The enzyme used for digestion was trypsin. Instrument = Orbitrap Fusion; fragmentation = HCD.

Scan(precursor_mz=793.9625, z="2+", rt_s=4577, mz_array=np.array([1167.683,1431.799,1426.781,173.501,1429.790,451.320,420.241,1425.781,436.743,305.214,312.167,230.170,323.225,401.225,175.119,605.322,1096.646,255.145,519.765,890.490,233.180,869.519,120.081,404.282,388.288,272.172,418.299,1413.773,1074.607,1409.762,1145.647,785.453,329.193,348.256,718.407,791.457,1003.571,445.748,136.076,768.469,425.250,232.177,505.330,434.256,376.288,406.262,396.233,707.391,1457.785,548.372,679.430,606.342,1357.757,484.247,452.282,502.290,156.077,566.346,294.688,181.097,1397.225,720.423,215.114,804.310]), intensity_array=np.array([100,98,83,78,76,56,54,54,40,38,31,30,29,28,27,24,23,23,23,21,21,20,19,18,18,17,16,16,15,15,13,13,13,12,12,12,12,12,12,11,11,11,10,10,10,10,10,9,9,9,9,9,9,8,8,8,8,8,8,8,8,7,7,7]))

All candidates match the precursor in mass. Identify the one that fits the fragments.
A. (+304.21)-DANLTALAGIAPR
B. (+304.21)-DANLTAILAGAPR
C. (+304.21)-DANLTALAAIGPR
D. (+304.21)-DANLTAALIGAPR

C
Matched b and y ions per candidate: 12 for A, 11 for B, 14 for C and 11 for D.

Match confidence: 0.99
Labelled peaks: 175.119 y1, 255.145 y2-17, 272.172 y2, 305.214 cleaved tag, 312.167 y3-17, 329.193 y3, 420.241 b1, 425.250 y4-17, 605.322 b3, 718.407 b4, 768.469 y8, 785.453 parent-17^2, 869.519 y9, 890.490 b6, 1003.571 b7, 1074.607 b8, 1096.646 y11, 1145.647 b9, 1167.683 y12